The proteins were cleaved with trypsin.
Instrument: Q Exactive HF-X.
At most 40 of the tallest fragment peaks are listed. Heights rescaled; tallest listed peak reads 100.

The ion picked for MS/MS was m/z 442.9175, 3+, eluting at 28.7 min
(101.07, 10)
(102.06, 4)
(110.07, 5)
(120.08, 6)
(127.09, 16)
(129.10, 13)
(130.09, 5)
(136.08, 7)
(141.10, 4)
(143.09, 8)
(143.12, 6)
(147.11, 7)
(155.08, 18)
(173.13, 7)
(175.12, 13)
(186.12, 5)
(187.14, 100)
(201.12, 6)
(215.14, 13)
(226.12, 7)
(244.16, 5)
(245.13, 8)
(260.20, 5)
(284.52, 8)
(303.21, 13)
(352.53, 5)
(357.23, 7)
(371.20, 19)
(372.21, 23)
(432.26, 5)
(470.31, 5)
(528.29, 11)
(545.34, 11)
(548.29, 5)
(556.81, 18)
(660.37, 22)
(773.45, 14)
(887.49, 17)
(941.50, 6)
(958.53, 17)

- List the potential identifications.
  TLGPANLDLEKR (confident)

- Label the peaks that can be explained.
  102.06: imm. E, 127.09: int GP-CO, 155.08: int GP, 175.12: y1+, 187.14: a2+, 215.14: b2+, 226.12: int GPA, 244.16: a3+, 303.21: y2+, 352.53: y9+++, 432.26: y3+, 528.29: y9++, 545.34: y4+, 548.29: y10-NH3++, 556.81: y10++, 660.37: y5+, 773.45: y6+, 887.49: y7+, 941.50: y8-NH3+, 958.53: y8+